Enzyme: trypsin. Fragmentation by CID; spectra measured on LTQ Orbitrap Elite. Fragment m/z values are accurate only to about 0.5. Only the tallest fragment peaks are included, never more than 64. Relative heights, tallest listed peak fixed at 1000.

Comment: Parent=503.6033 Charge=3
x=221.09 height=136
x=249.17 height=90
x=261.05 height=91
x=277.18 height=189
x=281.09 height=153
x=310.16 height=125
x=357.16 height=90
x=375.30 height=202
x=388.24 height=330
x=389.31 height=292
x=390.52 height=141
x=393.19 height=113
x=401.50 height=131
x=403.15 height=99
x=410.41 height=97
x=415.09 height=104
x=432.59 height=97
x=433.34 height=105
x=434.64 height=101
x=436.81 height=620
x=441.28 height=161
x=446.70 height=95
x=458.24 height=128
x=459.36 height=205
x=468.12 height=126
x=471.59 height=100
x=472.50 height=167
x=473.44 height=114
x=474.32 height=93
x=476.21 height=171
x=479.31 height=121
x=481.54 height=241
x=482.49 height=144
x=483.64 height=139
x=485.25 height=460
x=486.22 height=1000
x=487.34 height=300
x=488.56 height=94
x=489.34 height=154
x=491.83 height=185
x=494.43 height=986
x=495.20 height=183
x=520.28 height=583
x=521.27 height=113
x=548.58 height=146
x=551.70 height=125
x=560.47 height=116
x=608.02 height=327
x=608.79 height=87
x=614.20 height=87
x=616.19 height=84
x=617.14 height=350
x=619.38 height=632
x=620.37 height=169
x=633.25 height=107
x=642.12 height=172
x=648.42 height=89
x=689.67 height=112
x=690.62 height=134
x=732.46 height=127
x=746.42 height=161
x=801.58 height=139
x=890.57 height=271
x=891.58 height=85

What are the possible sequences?
IYIVGGESAVSNTAK
ID confidence: 0.99

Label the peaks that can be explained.
b10-H2O²⁺ = 486.22; y6 = 619.38; b9-H2O²⁺ = 436.81; y5 = 520.28; y13²⁺ = 617.14; y13-H2O²⁺ = 608.02; b9 = 890.57; b2 = 277.18; y6 isotope = 620.37; b4 = 489.34; b7 = 732.46; y12²⁺ = 560.47; y5 isotope = 521.27; y4 = 433.34; b8²⁺ = 410.41; a2 = 249.17; b9 isotope = 891.58

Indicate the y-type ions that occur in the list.
y4, y5, y6, y12 and y13.

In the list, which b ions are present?
b2, b4, b7, b8 and b9.

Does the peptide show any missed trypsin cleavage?
None present.

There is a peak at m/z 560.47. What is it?
The peak at m/z 560.47 belongs to y12²⁺, i.e. the last 12 residues (VGGESAVSNTAK), charge 2+.